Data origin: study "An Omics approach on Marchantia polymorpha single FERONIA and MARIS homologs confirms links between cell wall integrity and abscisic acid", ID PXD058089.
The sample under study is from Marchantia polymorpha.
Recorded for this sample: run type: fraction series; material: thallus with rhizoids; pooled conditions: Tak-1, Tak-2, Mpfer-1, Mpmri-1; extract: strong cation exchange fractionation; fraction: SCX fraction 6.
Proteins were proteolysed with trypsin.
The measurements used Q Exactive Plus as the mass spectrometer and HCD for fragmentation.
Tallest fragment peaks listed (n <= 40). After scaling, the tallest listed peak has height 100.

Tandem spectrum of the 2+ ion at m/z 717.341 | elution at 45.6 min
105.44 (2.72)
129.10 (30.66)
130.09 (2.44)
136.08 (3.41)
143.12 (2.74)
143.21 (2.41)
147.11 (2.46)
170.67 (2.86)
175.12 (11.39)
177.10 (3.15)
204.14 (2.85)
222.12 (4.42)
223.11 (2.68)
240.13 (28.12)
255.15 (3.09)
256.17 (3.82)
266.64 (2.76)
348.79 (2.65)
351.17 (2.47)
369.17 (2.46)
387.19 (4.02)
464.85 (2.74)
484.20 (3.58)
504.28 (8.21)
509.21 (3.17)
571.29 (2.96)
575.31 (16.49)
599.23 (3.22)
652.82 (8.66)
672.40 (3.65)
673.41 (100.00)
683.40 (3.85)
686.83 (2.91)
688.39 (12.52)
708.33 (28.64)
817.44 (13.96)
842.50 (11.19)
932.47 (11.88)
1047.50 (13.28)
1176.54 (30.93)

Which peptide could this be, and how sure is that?
EKEDDEIASLER
Probability: 0.99
Other contenders: nothing close

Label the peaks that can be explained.
mz,ion
175.12,y1
504.28,y4
575.31,y5
688.39,y6
817.44,y7
932.47,y8
1047.50,y9
1176.54,y10
652.82,y11(2+)
387.19,b3
509.21,b9(2+)
240.13,b2-H2O
369.17,b3-H2O
484.20,b4-H2O
599.23,b5-H2O
708.33,precursor-H2O(2+)